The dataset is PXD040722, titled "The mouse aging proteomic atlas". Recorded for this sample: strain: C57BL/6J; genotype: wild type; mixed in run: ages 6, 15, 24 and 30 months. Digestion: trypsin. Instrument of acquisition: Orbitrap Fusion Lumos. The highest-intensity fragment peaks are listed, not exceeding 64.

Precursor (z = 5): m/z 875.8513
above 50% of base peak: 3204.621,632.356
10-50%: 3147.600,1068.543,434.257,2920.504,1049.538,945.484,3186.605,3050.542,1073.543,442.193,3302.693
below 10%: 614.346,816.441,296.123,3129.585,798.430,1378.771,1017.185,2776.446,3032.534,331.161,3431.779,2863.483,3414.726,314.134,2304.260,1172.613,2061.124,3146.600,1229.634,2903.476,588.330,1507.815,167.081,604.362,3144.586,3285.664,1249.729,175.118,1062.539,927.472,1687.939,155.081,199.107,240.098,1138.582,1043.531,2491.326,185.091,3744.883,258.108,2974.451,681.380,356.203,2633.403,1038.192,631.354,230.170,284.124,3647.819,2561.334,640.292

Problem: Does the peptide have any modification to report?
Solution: Yes, a TMTpro tag on the N-terminus and a TMTpro tag on K34.

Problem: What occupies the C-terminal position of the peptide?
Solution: Arginine [R].

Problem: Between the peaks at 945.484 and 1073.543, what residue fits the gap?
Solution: The interval measures 128.059 and matches glutamine (Q), residue mass 128.059.

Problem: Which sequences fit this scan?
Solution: [TMTpro]-EPTPSEQVGPEGSGSAAGESRPILTEEERQEQTK[TMTpro]R
Posterior probability: 99%

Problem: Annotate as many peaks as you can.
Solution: 632.36 [b3], 1068.54 [y27^3], 434.26 [b1], 2920.50 [y24], 1049.54 [y26^3], 945.48 [b6], 3186.61 [y27-NH3], 1073.54 [b7], 442.19 [internal-PSEQ], 3302.69 [y28], 614.35 [b3-H2O], 816.44 [b5], 296.12 [internal-PSE-H2O], 3129.59 [y26-NH3], 798.43 [b5-H2O], 1378.77 [y8], 1017.19 [y25^3], 2776.45 [y22], 3032.53 [y25-NH3], 2863.48 [y23], 314.13 [internal-PSE], 2304.26 [y16], 1172.61 [b8], 2061.12 [y14], 3146.60 [y26], 1229.63 [b9], 2903.48 [y24-NH3], 1507.82 [y9], 167.08 [internal-PS-H2O], 604.36 [a3], 3285.66 [y28-NH3], 1249.73 [y7], 175.12 [y1], 927.47 [b6-H2O], 155.08 [internal-GP], 199.11 [internal-PT], 240.10 [internal-EQ-H2O], 185.09 [internal-PS], 258.11 [internal-EQ], 681.38 [y8-NH3^2], 284.12 [internal-GPE], 640.29 [internal-PTPSEQ]